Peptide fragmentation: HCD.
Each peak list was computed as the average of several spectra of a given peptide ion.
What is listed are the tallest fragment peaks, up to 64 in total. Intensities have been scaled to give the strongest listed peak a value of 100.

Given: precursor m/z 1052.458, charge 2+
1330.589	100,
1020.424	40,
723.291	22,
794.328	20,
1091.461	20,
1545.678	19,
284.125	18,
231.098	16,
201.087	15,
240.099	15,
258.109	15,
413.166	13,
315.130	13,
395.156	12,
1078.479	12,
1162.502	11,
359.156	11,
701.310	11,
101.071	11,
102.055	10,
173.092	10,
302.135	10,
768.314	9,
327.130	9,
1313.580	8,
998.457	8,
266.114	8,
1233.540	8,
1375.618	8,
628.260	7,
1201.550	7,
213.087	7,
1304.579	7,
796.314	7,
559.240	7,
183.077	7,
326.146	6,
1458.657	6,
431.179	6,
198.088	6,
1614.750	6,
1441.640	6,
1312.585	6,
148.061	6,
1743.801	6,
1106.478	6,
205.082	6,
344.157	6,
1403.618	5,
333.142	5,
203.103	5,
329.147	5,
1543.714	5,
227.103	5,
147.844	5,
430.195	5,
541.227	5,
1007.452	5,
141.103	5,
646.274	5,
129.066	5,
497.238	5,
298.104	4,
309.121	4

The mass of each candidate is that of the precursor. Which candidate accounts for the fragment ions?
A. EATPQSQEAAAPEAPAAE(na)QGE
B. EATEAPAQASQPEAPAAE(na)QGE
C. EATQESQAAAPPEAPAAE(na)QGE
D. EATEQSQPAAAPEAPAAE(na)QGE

Candidate D, EATEQSQPAAAPEAPAAE(na)QGE. In terms of matched b and y ions, the counts are 11 for A, 9 for B, 14 for C and 17 for D.

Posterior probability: 0.99
Identified fragments:
mz,ion
101.07,Imm-Q
102.06,a1
148.06,y1
173.09,a2
183.08,b2-H2O
201.09,b2
203.10,int(TE-CO)
205.08,y2
213.09,int(TE-H2O)
227.10,int(PE)
231.10,int(TE)
240.10,int(EQ-H2O)
258.11,int(EQ)
284.13,b3-H2O
302.14,b3
315.13,y3-H2O
326.15,int(QSQ-H2O)
333.14,y3
344.16,int(QSQ)
359.16,int(TEQ)
413.17,b4-H2O
430.20,int(ATEQ)
431.18,b4
541.23,b5-H2O
559.24,b5
628.26,b6-H2O
646.27,b6
723.29,y7
794.33,y8
1020.42,y10
1091.46,y11
1162.50,y12
1233.54,y13
1312.59,y14-H2O
1313.58,y14-NH3
1330.59,y14
1441.64,y15-NH3
1458.66,y15
1545.68,y16